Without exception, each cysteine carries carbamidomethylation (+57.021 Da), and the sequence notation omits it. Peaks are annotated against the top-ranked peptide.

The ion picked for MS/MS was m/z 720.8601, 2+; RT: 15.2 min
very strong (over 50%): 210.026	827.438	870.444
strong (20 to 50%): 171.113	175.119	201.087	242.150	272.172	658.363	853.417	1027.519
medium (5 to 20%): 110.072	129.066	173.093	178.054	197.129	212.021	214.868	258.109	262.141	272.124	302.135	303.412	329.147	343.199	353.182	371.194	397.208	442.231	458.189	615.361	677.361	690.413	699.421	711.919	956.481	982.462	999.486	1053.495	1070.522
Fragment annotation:
ion	m/z
y1 +R	175.119
y2 +P	272.172
y5 +SK[Carbamyl]Q	658.363
y7 +PD	870.444
y8 +E	999.486
y9 +A	1070.522
b2 +LG	171.113
b3 +A	242.150
b4 +E	371.194
b5 +A	442.231
y7-17	853.417
y8-17	982.462
y9-17	1053.495
b4-18	353.182
a4	343.199
int GA	129.066
int AE-28	173.093
int AE	201.087
int GAE	258.109
int AEA	272.124
int GAEA	329.147
Peptide call: LGAEAEPDSK[Carbamyl]QPR
ID confidence: probable, 85%
Backbone bonds with an ion: 8 of 12
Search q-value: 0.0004
Measured neutral mass: 1439.706 Da
Order not fixed by the main ion series: L1-G2, P7-D8, S9-Q11

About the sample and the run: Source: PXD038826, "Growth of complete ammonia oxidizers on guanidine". Sample organism: Candidatus Nitrospira inopinata. Proteins were subjected to digestion with trypsin. For these measurements the instrument was Q Exactive HF and fragmentation was done by HCD.